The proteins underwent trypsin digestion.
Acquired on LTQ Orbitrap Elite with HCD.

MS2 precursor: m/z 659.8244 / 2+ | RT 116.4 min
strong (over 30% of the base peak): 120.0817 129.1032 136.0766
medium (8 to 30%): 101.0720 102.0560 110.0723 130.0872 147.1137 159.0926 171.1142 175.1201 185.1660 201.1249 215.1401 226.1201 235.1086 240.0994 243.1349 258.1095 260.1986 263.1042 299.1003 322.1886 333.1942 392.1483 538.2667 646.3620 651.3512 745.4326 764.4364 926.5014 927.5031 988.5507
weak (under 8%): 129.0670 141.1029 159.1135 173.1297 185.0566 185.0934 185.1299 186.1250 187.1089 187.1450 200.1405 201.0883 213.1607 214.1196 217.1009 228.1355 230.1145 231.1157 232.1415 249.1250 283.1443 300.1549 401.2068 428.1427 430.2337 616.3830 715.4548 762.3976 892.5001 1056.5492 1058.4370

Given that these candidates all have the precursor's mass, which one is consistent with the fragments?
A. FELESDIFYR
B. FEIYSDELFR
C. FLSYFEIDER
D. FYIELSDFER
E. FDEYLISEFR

E
For the b and y ions, the match counts are 1 for A, 2 for B, 1 for C, 1 for D and 9 for E.

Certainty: 99%
Peak annotations:
m/z 102.0560: Imm-E
m/z 120.0817: Imm-F
m/z 136.0766: Imm-Y
m/z 175.1201: y(1)
m/z 235.1086: a(2)
m/z 263.1042: b(2)
m/z 322.1886: y(2)
m/z 392.1483: b(3)
m/z 538.2667: y(4)
m/z 651.3512: y(5)
m/z 764.4364: y(6)
m/z 927.5031: y(7)
m/z 1056.5492: y(8)